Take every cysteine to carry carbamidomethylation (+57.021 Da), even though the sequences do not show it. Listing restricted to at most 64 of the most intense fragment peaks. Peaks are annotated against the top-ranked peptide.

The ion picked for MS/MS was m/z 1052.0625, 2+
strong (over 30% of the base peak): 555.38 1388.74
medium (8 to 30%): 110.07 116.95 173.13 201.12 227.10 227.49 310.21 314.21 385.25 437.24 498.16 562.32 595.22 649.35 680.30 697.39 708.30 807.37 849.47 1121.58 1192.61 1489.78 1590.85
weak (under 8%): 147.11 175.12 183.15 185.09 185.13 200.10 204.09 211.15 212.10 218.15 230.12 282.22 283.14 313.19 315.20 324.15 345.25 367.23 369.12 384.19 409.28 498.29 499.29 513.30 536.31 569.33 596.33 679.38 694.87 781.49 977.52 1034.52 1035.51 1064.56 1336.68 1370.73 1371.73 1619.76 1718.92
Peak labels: y1 at 147.11 | y2 at 218.15 | y6 at 562.32 | y7 at 649.35 | y9 at 849.47 | y10 at 977.52 | y11 at 1064.56 | y12 at 1121.58 | y13 at 1192.61 | y15 at 1388.74 | y15 2+ at 694.87 | y16 at 1489.78 | y17 at 1590.85 | b2 at 201.12 | b3 at 314.21 | b4 at 385.25 | b5 at 513.30 | y15-H2O at 1370.73 | b4-H2O at 367.23 | b6-H2O at 596.33 | b7-H2O at 697.39 | a2 at 173.13 | int(LA) at 185.13 | int(AQ) at 200.10 | int(LAQ) at 313.19 | y15-H2O iso1 at 1371.73
Matches:
1. SLLAQTTPVAGSQSLSSGTVAK, probability 99%
Modifications: none; Elemental formula: C89H155N25O33; Monoisotopic mass: 2102.1219 Da; Stretches of unproven order: S1-L2, P8-V9, S14-L15, S17-V20

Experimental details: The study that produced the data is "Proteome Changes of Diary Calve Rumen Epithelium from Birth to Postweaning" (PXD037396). Organism(s): Bos taurus. Digested with trypsin. Spectra from Q Exactive HF, fragmentation method HCD.